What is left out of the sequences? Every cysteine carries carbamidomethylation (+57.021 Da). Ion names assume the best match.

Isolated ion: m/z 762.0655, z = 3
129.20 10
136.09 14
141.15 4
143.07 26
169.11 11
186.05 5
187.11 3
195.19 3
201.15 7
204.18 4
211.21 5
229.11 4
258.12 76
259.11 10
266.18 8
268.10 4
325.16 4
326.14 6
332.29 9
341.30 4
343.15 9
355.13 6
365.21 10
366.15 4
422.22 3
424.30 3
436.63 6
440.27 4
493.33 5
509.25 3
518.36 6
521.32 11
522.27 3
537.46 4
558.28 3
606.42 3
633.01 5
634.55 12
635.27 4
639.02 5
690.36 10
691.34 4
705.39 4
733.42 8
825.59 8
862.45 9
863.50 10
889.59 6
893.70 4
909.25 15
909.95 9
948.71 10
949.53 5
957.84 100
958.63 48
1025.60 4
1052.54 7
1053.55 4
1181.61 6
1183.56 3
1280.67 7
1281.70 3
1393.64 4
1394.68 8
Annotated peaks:
  129.20 y1-H2O
  136.09 imm(Y)
  143.07 b2
  204.18 y2
  258.12 b3
  332.29 y3
  343.15 a4
  440.27 a5
  518.36 y5
  690.36 y7
  691.34 y7+i
  863.50 a10
  889.59 y9
  909.25 y18²⁺
  948.71 y19-H2O²⁺
  957.84 y19²⁺
  1052.54 y10
  1053.55 y10+i
  1181.61 y11
  1280.67 y12
  1281.70 y12+i
  1393.64 y13
Best hit: AADLPPAVGVLVEYQAGDADKGK
Confidence: 99%
Error: -0.0 ppm
Explained intensity: 55%
Bonds covered: 13 of 22
Source protein: Elongation factor Ts (tsf, A0QVB9)
Location: 152-174
Taxon: Mycolicibacterium smegmatis
Order not fixed by the main ion series: P6-V10, Q15-A16, G17-D18, A19-D20, G22-K23

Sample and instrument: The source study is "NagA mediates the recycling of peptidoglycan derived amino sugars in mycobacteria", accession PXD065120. The biological material was derived from Mycolicibacterium smegmatis. Conditions of this sample: material: whole cells; medium: Middlebrook 7H9; time: mid-exponential phase (OD600 0.8); genotype: wild type. Digestion enzyme: trypsin. Source instrument: Orbitrap Fusion. The fragment scans are low resolution (about ±0.5 m/z).